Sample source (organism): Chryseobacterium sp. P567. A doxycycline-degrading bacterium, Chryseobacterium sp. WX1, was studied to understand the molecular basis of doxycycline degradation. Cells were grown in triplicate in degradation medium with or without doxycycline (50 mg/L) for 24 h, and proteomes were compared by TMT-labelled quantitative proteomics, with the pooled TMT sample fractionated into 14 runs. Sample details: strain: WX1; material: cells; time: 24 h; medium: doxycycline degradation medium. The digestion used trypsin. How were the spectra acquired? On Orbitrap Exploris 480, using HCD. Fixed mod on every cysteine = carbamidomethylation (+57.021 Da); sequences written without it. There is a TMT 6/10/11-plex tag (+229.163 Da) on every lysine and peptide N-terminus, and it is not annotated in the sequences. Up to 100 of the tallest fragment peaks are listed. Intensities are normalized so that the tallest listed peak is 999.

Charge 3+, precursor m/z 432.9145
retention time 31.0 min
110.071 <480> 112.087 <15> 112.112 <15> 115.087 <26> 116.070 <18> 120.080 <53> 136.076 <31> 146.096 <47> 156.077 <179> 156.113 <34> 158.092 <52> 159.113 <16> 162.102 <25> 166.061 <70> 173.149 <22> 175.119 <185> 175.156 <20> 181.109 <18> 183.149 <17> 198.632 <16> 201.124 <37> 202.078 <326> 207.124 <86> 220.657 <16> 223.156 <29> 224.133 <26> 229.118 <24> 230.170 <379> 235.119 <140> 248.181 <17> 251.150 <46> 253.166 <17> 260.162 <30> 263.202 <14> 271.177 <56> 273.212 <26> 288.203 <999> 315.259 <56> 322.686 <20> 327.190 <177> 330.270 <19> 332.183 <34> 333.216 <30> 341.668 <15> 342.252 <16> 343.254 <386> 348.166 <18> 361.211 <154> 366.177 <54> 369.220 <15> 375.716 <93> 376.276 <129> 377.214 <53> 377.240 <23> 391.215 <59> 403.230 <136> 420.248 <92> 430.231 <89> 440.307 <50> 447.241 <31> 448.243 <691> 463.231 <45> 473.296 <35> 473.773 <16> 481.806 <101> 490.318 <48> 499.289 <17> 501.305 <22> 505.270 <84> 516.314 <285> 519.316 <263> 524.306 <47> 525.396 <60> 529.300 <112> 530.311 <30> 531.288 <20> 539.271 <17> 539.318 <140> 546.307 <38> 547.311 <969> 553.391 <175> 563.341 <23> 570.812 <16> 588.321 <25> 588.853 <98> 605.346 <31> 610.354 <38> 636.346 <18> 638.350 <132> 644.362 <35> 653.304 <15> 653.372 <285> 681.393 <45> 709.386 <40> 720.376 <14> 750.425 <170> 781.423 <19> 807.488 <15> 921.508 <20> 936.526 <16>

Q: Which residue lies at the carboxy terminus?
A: Arginine, symbol R.

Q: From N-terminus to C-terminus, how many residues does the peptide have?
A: 9 amino acid residues.

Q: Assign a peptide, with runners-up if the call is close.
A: {"MSVPHLDLR": "99%"}

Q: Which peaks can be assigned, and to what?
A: [(288.203, "y2"), (547.311, "b3"), (448.243, "b2"), (110.071, "immonium H"), (230.170, "intact tag"), (516.314, "y4"), (653.372, "y5"), (519.316, "a3"), (175.119, "y1"), (327.190, "y5(2+)"), (750.425, "y6"), (361.211, "b1"), (235.119, "internal PH"), (403.230, "y3"), (529.300, "b3-H2O"), (375.716, "y6(2+)"), (420.248, "a2"), (430.231, "b2-H2O"), (207.124, "internal PH-CO"), (505.270, "b7(2+)"), (391.215, "b5(2+)"), (271.177, "y2-NH3"), (366.177, "internal HLD"), (158.092, "y1-NH3"), (251.150, "internal HL"), (463.231, "internal PHLD"), (201.124, "internal LD-CO"), (644.362, "b4"), (333.216, "a1"), (223.156, "internal HL-CO"), (229.118, "internal LD"), (781.423, "b5"), (636.346, "y5-NH3"), (499.289, "y4-NH3"), (936.526, "y8"), (112.087, "immonium R-NH3")]

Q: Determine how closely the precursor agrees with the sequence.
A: Calculation gives m/z 432.9147, hence an error of -0.5 ppm.

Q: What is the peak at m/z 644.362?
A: At m/z 644.362: b4, corresponding to the first 4 residues (MSVP), charge 1+.

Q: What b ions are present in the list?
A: b1, b2, b3, b4, b5 and b7.

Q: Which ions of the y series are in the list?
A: y1, y2, y3, y4, y5, y6 and y8.